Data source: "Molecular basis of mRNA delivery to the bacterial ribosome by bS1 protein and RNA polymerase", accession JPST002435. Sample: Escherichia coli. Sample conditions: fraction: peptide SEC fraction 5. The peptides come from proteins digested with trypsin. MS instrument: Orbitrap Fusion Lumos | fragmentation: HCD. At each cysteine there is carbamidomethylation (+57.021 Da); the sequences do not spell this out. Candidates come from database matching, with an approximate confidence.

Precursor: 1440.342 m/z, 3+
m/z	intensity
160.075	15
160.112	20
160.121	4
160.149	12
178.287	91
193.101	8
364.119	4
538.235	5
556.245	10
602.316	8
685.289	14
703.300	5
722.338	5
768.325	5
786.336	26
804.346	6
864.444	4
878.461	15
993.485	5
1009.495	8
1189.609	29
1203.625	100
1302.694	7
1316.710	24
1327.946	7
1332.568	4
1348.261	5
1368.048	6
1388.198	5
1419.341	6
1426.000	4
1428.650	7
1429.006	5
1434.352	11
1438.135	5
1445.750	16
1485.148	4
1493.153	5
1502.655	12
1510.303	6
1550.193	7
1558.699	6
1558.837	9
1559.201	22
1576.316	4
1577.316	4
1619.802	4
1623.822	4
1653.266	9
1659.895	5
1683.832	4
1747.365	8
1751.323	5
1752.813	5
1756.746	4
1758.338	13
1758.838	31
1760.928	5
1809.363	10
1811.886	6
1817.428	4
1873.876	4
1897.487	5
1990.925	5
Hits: {"EPISM[+15.9949]ETPIGDDEDSHLGDFIEDTTLELPLDSATTE[+14.0157]SLR": "35%", "anything else": "65%"}
Assigned peaks:
m/z 364.119: SM[+15.9949]E internal
m/z 556.245: b5-H2O+
m/z 602.316: y11++
m/z 685.289: b6-H2O+
m/z 703.300: b6+
m/z 786.336: b7-H2O+
m/z 804.346: b7+
m/z 878.461: y8+
m/z 993.485: y9+
m/z 1203.625: y11+
m/z 1316.710: y12+
m/z 1445.750: y13+
m/z 1493.153: b27-H2O++
m/z 1558.699: b28++
m/z 1558.837: y14+
m/z 1559.201: b28++ 13C
m/z 1653.266: y30++
m/z 1659.895: y15+
m/z 1758.338: y32++
m/z 1758.838: y32++ 13C
m/z 1760.928: y16+